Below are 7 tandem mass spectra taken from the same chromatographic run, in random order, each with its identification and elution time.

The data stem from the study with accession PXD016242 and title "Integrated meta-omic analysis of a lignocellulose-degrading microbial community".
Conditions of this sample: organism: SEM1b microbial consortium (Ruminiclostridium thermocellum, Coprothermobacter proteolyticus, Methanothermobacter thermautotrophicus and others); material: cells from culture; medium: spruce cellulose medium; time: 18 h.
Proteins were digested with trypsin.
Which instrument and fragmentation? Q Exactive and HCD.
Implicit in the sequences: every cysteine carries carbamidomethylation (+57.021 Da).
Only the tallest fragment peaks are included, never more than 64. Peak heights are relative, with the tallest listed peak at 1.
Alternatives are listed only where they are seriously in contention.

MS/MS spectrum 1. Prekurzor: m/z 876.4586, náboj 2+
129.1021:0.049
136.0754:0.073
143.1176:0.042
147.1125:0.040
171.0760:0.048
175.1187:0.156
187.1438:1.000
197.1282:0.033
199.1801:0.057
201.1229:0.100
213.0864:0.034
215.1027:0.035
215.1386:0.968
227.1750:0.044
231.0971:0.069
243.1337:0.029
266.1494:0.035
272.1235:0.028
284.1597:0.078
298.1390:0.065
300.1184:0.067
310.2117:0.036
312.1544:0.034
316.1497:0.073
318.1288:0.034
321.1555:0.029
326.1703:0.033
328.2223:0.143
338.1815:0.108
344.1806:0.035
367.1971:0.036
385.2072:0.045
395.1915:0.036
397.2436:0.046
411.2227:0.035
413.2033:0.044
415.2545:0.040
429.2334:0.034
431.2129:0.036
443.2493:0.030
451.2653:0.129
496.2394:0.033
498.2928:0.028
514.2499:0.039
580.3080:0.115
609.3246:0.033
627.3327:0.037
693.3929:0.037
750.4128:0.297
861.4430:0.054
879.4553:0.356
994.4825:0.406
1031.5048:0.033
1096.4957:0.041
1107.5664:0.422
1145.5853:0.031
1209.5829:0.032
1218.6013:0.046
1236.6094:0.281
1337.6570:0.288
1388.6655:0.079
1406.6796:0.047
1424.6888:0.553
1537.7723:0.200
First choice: TLLSTELDEGLELYR
ID confidence: 0.99
Ions assigned:
  187.14 a(2)
  215.14 b(2)
  1424.69 y(12)
  1107.57 y(9)
  994.48 y(8)
  879.46 y(7)
  750.41 y(6)
  1337.66 y(11)
  1236.61 y(10)
  1537.77 y(13)
  175.12 y(1)
  328.22 b(3)
  451.27 y(3)
  580.31 y(4)
  338.18 y(2)
  201.12 internal LS
  136.08 imm(Y)
  231.10 internal TE
  300.12 internal STE-H2O
  199.18 internal LL-CO
  861.44 y(7)-H2O
  1406.68 y(12)-H2O
  397.24 b(4)-H2O
  1218.60 y(10)-H2O
  227.18 internal LL
  415.25 b(4)
  693.39 y(5)
  627.33 b(6)-H2O
  431.21 internal LSTE
  310.21 b(3)-H2O
  344.18 internal TEL
  318.13 internal STE
  213.09 internal TE-H2O
  197.13 b(2)-H2O
  326.17 internal TEL-H2O
  321.16 y(2)-NH3
  243.13 internal EL
  498.29 b(5)-H2O
RT (min): 42.4

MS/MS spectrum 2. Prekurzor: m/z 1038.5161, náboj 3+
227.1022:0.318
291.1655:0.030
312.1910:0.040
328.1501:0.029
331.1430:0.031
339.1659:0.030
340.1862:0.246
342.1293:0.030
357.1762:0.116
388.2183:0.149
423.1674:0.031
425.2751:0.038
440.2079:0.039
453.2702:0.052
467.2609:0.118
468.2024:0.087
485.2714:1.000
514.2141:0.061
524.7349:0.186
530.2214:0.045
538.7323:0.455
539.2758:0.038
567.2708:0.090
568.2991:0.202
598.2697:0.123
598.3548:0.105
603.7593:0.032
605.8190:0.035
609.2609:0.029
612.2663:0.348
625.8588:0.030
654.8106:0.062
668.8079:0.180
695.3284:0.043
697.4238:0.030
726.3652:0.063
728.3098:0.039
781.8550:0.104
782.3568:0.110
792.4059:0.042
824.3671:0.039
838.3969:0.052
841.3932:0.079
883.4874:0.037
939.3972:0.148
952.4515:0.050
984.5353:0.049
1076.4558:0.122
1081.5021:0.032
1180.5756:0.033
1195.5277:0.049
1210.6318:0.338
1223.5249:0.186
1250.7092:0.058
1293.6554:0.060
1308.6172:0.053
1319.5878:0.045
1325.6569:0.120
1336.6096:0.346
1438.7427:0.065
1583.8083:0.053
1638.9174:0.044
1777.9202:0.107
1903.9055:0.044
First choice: CGLHVQEDHFIPEIIDPETGEVLPPGSK
ID confidence: 0.99
Ions assigned:
  485.27 y(5)
  538.73 b(9)²⁺
  612.27 b(10)²⁺
  1336.61 b(11)
  1210.63 y(12)
  227.10 internal PE
  340.19 internal IPE
  568.30 internal PEIID
  1223.52 b(10)
  668.81 b(11)²⁺
  388.22 y(4)
  939.40 b(8)
  1076.46 b(9)
  1325.66 y(13)
  467.26 y(5)-H2O
  357.18 internal VQE
  782.36 b(13)²⁺+i
  1777.92 y(17)
  598.35 y(6)
  781.86 b(13)²⁺
  567.27 b(5)
  468.20 b(4)
  1438.74 y(14)
  514.21 internal PETGE
  1308.62 a(11)
  838.40 b(14)²⁺
  453.27 internal IPEI
  952.45 b(16)²⁺
  984.54 y(10)
  1195.53 a(10)
  1319.59 b(11)-NH3
  530.22 b(9)-NH3²⁺
  1903.91 b(16)
  695.33 b(6)
  824.37 b(7)
  440.21 a(4)
  539.28 a(5)
  883.49 y(9)
  605.82 y(12)²⁺
  331.14 b(3)
  697.42 y(7)
  291.17 y(3)
  342.13 internal DPE
  339.17 b(6)-H2O²⁺
  328.15 internal PET
RT (min): 33.0

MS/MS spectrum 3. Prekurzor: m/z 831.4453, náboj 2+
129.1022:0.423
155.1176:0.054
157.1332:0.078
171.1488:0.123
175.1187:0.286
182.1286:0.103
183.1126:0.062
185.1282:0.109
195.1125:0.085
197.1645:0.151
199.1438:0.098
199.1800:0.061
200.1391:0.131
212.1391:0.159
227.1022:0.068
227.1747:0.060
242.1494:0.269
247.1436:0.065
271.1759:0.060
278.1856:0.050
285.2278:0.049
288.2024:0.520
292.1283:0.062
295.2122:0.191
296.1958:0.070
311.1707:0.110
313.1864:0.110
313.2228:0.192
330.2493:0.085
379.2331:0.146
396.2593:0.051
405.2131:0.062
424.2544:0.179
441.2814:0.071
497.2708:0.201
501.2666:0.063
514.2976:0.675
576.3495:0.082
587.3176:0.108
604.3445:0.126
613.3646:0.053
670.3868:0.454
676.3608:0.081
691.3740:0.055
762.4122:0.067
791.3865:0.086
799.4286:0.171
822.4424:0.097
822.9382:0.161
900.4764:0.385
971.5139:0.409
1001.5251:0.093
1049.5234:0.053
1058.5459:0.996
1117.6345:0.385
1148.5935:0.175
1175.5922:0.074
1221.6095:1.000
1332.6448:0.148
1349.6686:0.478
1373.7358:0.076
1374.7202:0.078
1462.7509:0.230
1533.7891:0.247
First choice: KALQYSATEGVPELR
ID confidence: 0.99
Ions assigned:
  1221.61 y(11)
  1058.55 y(10)
  514.30 y(4)
  288.20 y(2)
  1349.67 y(12)
  670.39 y(6)
  971.51 y(9)
  900.48 y(8)
  175.12 y(1)
  242.15 internal LQ
  1533.79 y(14)
  1462.75 y(13)
  497.27 y(4)-NH3
  313.22 b(3)
  295.21 b(3)-H2O
  424.25 b(4)-NH3
  1148.59 b(11)
  799.43 y(7)
  822.94 precursor-NH3²⁺
  1332.64 y(12)-NH3
  200.14 b(2)
  604.34 b(5)
  313.19 internal ALQ
  185.13 internal AL
  587.32 b(5)-NH3
  182.13 b(2)-H2O
  822.44 precursor-H2O²⁺
  576.35 a(5)
  157.13 internal AL-CO
  441.28 b(4)
  296.20 b(3)-NH3
  227.10 internal PE
  762.41 b(7)
  405.21 internal LQY
  292.13 internal QY
  183.11 b(2)-NH3
  271.18 y(2)-NH3
  691.37 b(6)
  613.36 y(5)
  1049.52 b(10)
  285.23 a(3)
RT (min): 16.2

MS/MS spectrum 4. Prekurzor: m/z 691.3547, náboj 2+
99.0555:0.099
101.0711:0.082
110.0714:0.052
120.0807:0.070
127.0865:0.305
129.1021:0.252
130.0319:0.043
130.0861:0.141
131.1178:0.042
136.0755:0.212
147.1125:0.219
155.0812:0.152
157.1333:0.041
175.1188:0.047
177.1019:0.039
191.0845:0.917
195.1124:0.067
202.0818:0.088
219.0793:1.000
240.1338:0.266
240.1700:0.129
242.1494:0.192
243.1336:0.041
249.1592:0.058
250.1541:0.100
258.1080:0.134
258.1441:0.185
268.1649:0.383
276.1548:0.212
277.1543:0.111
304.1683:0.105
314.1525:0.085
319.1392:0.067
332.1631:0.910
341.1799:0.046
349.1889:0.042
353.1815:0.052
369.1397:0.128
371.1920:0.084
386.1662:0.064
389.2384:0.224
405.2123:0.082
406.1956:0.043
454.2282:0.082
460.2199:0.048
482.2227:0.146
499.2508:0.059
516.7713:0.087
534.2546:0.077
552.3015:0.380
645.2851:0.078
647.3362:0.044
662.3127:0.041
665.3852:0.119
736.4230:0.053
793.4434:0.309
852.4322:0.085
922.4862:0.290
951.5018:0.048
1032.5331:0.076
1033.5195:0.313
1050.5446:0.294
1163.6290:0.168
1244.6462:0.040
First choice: M[Oxidation]AIQEGAIYLEK
ID confidence: 0.99
Ions assigned:
  219.08 b(2)
  191.08 a(2)
  332.16 b(3)
  268.16 b(3)-CH4SO
  552.30 y(4)
  1033.52 y(9)-NH3
  793.44 y(7)
  1050.54 y(9)
  922.49 y(8)
  129.10 y(1)-H2O
  389.24 y(3)
  147.11 y(1)
  136.08 imm(Y)
  276.15 y(2)
  242.15 internal IQ
  258.14 y(2)-H2O
  1163.63 y(10)
  155.08 b(2)-CH4SO
  130.09 y(1)-NH3
  258.11 internal QE
  665.39 y(5)
  277.15 internal IY
  304.17 a(3)
  516.77 y(9)-H2O²⁺
  314.15 b(3)-H2O
  371.19 internal IQE
  101.07 imm(Q)
  405.21 internal GAIY
  1032.53 y(9)-H2O
  386.17 internal QEGA
  249.16 internal IY-CO
  736.42 y(6)
  353.18 internal IQE-H2O
  460.22 b(4)
  406.20 internal YLE
  243.13 internal LE
RT (min): 18.2

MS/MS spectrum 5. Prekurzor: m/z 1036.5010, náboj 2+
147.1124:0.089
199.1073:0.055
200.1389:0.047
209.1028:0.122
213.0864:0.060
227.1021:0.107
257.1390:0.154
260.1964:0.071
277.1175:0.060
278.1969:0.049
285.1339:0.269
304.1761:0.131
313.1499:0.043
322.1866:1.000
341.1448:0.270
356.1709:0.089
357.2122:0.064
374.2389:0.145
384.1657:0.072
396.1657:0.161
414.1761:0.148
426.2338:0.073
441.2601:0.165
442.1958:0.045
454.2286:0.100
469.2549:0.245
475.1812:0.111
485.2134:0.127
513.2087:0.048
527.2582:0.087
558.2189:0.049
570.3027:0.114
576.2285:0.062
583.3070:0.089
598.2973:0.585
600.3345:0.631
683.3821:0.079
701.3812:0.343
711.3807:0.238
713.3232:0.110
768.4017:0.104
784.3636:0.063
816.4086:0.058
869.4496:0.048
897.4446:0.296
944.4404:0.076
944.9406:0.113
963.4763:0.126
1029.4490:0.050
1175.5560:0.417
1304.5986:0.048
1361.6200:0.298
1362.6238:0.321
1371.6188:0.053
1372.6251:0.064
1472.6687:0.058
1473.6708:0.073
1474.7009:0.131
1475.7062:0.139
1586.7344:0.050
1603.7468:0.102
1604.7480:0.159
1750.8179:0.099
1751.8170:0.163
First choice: IAHFEIGEPDFDTPENIK
ID confidence: 0.99
Ions assigned:
  322.19 b(3)
  600.33 y(5)
  598.30 b(5)
  1175.56 y(10)
  701.38 y(6)
  1362.62 y(12)+i
  1361.62 y(12)
  897.44 b(8)
  341.14 internal PEN
  285.13 internal HF
  469.25 b(4)
  711.38 b(6)
  441.26 a(4)
  1751.82 y(15)+i
  396.17 internal HFE-H2O
  1604.75 y(14)+i
  257.14 internal HF-CO
  414.18 internal HFE
  374.24 y(3)
  1475.71 y(13)+i
  304.18 b(3)-H2O
  1474.70 y(13)
  485.21 internal AHFE
  963.48 y(8)
  209.10 internal AH
  570.30 a(5)
  944.94 y(16)²⁺+i
  475.18 internal PDFD
  227.10 internal EP
  768.40 b(7)
  1603.75 y(14)
  454.23 internal PENI
  1750.82 y(15)
  356.17 internal AHF
  147.11 y(1)
  583.31 y(5)-NH3
  527.26 internal HFEI
  683.38 a(6)
  944.44 y(16)²⁺
  1473.67 b(13)+i
  260.20 y(2)
  357.21 y(3)-NH3
  1372.63 b(12)+i
  576.23 internal PDFDT
  213.09 internal PD
  277.12 internal FE
  816.41 y(7)
  1472.67 b(13)
  199.11 internal TP
  1371.62 b(12)
  1304.60 y(11)
  869.45 a(8)
  442.20 internal TPEN
RT (min): 26.0

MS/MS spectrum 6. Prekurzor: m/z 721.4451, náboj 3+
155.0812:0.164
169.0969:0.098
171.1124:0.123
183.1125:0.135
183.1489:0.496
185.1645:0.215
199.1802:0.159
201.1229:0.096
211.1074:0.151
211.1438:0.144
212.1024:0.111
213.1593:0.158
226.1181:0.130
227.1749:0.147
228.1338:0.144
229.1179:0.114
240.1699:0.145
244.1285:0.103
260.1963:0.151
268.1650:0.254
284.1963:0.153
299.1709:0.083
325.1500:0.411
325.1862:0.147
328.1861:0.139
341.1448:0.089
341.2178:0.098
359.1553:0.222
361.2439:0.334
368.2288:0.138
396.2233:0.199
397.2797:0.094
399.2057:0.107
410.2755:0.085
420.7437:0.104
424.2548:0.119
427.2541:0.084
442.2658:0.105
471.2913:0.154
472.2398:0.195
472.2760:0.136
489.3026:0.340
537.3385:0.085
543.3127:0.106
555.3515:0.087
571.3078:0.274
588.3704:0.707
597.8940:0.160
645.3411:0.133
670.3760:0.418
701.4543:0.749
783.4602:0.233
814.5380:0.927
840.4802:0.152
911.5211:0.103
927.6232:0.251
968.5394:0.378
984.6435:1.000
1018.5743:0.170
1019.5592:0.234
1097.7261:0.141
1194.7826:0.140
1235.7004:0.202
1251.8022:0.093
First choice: DKDIVVIGAGPIGILLVQTLK
ID confidence: 0.99
Ions assigned:
  984.64 y(9)
  814.54 y(7)
  701.45 y(6)
  588.37 y(5)
  183.15 internal PI-CO
  670.38 b(6)
  968.54 b(10)
  489.30 y(4)
  361.24 y(3)
  571.31 b(5)
  268.17 internal GPI
  927.62 y(8)
  783.46 b(7)
  359.16 b(3)
  185.16 internal IV-CO
  1235.70 b(13)
  472.24 b(4)
  155.08 internal GP
  597.89 y(11)²⁺
  199.18 internal IL-CO
  213.16 internal IV
  471.29 y(4)-H2O
  284.20 internal IGI
  840.48 b(8)
  260.20 y(2)
  227.17 internal IL
  325.19 internal GPIG
  211.14 internal PI
  228.13 internal VQ
  1097.73 y(10)
  1194.78 y(11)
  328.19 internal DIV
  472.28 y(4)-NH3
  226.12 b(2)-H2O
  171.11 internal IG
  229.12 internal DI
  543.31 a(5)
  442.27 internal LVQT
  420.74 b(8)²⁺
  244.13 b(2)
  911.52 b(9)
  341.22 internal LVQ
  201.12 internal DI-CO
  397.28 internal IGIL
  1251.80 y(12)
  341.14 b(3)-H2O
  427.25 internal DIVV
  299.17 internal IGAG
RT (min): 59.2

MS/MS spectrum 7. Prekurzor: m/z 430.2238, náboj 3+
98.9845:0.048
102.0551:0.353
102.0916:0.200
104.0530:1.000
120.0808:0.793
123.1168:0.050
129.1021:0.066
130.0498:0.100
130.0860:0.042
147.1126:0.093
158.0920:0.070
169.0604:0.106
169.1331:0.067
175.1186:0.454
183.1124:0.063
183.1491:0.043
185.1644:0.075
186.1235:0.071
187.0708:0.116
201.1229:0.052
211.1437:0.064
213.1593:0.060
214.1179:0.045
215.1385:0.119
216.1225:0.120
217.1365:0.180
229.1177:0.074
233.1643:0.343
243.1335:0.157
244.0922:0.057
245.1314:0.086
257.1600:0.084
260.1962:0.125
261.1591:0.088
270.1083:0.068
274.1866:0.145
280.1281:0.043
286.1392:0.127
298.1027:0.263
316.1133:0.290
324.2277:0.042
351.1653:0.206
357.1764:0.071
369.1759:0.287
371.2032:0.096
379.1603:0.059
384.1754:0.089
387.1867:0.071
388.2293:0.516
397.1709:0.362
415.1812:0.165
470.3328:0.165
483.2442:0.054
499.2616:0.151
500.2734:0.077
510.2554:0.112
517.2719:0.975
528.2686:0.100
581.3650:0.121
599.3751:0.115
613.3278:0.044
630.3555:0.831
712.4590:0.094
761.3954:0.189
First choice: EGEVLMLENVR
ID confidence: 0.99
Ions assigned:
  104.05 imm(M)
  517.27 y(4)
  630.36 y(5)
  388.23 y(3)
  175.12 y(1)
  397.17 b(4)-H2O
  102.06 a(1)
  316.11 b(3)
  298.10 b(3)-H2O
  761.40 y(6)
  217.14 internal LM-CO
  415.18 b(4)
  243.13 internal LE
  499.26 y(4)-H2O
  274.19 y(2)
  286.14 internal GEV
  215.14 internal LE-CO
  187.07 b(2)
  510.26 b(5)-H2O
  169.06 b(2)-H2O
  528.27 b(5)
  371.20 y(3)-NH3
  245.13 internal LM
  257.16 y(2)-NH3
  500.27 a(5)
  185.16 internal VL-CO
  229.12 internal EV
  186.12 internal NV-CO
  357.18 internal LEN
  387.19 a(4)
  158.09 y(1)-NH3
  213.16 internal VL
  244.09 internal EN
  201.12 internal EV-CO
  214.12 internal NV
  613.33 y(5)-NH3
RT (min): 24.4